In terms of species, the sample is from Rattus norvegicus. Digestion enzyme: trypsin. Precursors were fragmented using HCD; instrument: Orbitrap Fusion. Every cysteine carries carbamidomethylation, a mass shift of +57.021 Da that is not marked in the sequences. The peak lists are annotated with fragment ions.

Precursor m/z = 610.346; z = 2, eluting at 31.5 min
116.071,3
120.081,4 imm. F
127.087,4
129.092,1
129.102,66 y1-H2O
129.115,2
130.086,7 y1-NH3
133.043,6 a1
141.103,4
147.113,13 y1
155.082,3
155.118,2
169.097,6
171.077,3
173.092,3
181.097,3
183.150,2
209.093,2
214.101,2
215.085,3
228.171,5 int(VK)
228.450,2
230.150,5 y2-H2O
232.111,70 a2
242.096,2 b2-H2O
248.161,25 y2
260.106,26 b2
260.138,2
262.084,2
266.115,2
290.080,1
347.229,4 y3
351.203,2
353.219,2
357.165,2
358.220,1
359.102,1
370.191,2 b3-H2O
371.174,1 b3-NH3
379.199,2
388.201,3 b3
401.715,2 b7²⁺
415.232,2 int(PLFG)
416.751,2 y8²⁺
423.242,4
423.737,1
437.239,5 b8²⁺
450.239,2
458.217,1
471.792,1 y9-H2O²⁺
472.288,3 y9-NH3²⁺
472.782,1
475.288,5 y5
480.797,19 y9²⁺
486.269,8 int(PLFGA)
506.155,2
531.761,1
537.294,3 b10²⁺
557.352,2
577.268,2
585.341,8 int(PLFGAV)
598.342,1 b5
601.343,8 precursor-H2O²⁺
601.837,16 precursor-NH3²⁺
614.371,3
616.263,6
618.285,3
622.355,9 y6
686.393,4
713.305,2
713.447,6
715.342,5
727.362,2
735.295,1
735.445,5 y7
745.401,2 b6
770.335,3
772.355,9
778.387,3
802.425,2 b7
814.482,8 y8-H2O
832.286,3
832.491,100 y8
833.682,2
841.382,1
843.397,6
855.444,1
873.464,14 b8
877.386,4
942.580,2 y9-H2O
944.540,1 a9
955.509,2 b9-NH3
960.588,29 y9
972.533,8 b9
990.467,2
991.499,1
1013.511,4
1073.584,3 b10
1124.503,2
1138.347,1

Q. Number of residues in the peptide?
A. The peptide is 11 residues long.

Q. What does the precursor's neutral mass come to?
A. (m/z − 1.00728) × 2 = 1218.677 Da.

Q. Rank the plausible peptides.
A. CVKPLFGAVTK
Reliability: 0.99
Next best: none in contention

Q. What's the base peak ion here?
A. At m/z 832.491 the ion is y8, which denotes the last 8 residues (PLFGAVTK), charge 1+.

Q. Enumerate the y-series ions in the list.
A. y1, y2, y3, y5, y6, y7, y8 and y9.